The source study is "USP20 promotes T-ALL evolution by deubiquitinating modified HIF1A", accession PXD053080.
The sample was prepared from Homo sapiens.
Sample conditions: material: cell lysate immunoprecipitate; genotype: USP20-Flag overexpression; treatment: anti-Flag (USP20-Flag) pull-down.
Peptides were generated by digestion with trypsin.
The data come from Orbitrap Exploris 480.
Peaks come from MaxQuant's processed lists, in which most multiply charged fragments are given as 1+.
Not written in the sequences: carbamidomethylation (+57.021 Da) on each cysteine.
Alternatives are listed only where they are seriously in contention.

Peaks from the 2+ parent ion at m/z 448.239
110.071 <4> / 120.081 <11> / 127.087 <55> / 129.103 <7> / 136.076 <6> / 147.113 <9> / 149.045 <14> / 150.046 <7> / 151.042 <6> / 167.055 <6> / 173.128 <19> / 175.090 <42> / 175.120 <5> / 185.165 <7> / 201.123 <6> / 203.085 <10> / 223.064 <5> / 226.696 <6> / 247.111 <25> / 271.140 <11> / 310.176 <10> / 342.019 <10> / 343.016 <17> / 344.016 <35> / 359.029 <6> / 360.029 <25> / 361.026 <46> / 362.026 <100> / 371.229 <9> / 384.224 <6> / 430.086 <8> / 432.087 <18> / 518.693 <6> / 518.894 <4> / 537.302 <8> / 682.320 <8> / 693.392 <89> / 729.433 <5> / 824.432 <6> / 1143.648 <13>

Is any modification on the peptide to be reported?
No, nothing to report.

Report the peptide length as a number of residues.
Peptide length = 8 residues.

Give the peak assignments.
y1-18 (129.103), Y immonium (136.076), y1 (147.113), a2 (175.090), b2 (203.085), internal GVN (271.140), y2 (310.176), internal GVNI (384.224), y4 (537.302), y6 (693.392), y7 (824.432)

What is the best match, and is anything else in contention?
AMGVNIYK (prob. 98%)

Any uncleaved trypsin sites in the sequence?
It has none.